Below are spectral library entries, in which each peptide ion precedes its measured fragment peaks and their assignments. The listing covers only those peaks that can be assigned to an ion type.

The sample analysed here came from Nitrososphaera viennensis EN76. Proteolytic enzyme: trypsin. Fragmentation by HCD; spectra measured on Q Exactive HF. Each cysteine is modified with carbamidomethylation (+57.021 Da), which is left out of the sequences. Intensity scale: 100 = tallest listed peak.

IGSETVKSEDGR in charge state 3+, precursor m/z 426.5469
175.12 19 y1
232.14 43 y2
554.27 15 y10^2
563.24 29 y5
582.78 100 y11^2
691.34 30 y6
790.40 14 y7
Posterior probability: 0.99

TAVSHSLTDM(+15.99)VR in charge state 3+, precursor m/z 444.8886
143.12 12 int(AV-CO)
145.10 100 a2
155.08 4 b2-H2O
158.09 3 y1-NH3
171.11 7 int(AV)
173.09 34 b2
175.12 16 y1
197.10 5 int(SH-CO)
217.08 3 int(TD)
225.10 26 int(SH)
306.15 5 int(VSH-H2O)
312.13 4 int(SHS)
324.17 10 int(VSH)
357.22 10 y3-CH4SO
411.20 3 int(VSHS)
421.22 7 y3
455.74 7 y8-CH4SO^2
472.25 4 y4-CH4SO
478.73 8 y8-H2O^2
487.74 26 y8^2
499.25 6 y9-CH4SO^2
522.25 6 y9-H2O^2
522.75 6 y9-H2O^2 iso1
531.25 17 y9^2
536.25 6 y4
548.79 6 y10-CH4SO^2
549.29 8 y10-CH4SO^2 iso1
571.78 8 y10-H2O^2
573.30 11 y5-CH4SO
580.79 33 y10^2
584.31 7 y11-CH4SO^2
607.30 5 y11-H2O^2
616.31 19 y11^2
637.29 14 y5
686.38 9 y6-CH4SO
750.38 12 y6
773.41 25 y7-CH4SO
819.40 3 y7-H2O
837.41 35 y7
910.47 3 y8-CH4SO
974.47 3 y8
997.50 5 y9-CH4SO
Posterior probability: 0.99

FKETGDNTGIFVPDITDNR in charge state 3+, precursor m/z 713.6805
120.08 46 immonium F
175.12 4 y1
185.09 2 int(PD-CO)
213.09 12 int(PD)
272.13 2 y2-NH3
276.17 3 b2
289.16 22 y2
326.17 3 int(PDI)
404.19 4 y3
415.70 39 y7^2
465.24 2 y8^2
466.71 2 b9-H2O^2
467.20 2 b9-NH3^2
505.24 10 y4
532.26 2 b10^2
542.24 2 int(PDITD)
605.79 4 b11^2
618.32 23 y5
716.32 2 y6-NH3
733.34 13 y6
813.37 3 y7-NH3
830.40 100 y7
929.46 9 y8
950.42 10 b9
1035.51 2 a10
1045.49 2 b10-H2O
1063.50 22 b10
1076.53 12 y9
1210.57 14 b11
1291.63 2 b12-H2O
1309.63 8 b12
Posterior probability: 0.95